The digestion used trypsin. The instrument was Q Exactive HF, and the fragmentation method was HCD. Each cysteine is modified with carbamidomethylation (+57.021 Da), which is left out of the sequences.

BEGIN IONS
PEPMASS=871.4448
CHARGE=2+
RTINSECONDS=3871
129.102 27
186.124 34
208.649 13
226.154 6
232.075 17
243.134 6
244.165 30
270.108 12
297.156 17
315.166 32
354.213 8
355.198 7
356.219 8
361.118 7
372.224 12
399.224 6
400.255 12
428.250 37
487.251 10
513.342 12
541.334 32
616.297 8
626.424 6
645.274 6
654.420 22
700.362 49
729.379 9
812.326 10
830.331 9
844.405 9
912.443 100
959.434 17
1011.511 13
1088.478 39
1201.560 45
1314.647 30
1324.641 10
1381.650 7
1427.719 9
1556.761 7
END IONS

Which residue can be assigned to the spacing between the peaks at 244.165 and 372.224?
The difference is 128.059, which corresponds to glutamine (Q), residue mass 128.059.

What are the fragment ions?
ion	m/z
y2 +PK	244.165
y3 +Q	372.224
y4 +D	487.251
y5 +E	616.297
y6 +I	729.379
y7 +D	844.405
y8 +D	959.434
y9 +E	1088.478
y10 +I	1201.560
y11 +L	1314.647
y12 +I	1427.719
y13 +E	1556.761
b2 +GK	186.124
b3 +E	315.166
b4 +I	428.250
b5 +L	541.334
b6 +I	654.420
y1-H2O	129.102
y2-H2O	226.154
y3-H2O	354.213
y3-NH3	355.198
b3-H2O	297.156
a4	400.255
a5	513.342
a6	626.424
int(EI)	243.134
int(EIL)	356.219

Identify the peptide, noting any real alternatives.
GKEILIEDDIEDQPK
Confidence: 99%
Other possibilities: none
Apparently also in the isolation window: ACEGPDTVPDPDELAR, 2+, precursor 871.39. Ions: b2 232.075, b3 361.118, y6 700.362, b8 830.331, y8 912.443, y9 1011.511, y12 1324.641